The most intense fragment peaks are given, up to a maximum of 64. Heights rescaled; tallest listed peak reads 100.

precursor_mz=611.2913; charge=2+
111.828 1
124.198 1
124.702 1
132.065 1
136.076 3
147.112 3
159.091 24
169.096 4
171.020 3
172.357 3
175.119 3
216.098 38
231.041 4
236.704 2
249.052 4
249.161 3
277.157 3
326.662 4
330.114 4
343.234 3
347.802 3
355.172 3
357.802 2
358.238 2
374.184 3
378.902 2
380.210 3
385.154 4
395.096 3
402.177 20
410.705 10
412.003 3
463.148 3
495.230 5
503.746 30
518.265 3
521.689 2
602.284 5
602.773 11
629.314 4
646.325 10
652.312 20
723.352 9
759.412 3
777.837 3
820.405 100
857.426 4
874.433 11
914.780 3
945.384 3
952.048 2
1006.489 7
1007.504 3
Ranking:
* TNWPAPGGHER, confident
Molecular formula: C53H76N18O16; Share of listed intensity explained: 73%; Bonds covered: 5 of 10; Observed mass: 1220.568 Da
Assignments: y8 = 820.405, b2 = 216.098, y9^2 = 503.746, Imm-W = 159.091, y6 = 652.312, b3 = 402.177, p-NH3^2 = 602.773, y8^2 = 410.705, y7 = 723.352, y9 = 1006.489, y9-NH3^2 = 495.230, p-H2O^2 = 602.284, y6^2 = 326.662, PA internal = 169.096, b3-NH3 = 385.154, y1 = 175.119, a3 = 374.184

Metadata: The sample: run type: standard. Fragment ions were generated by HCD. Origin: chemical peptide synthesis.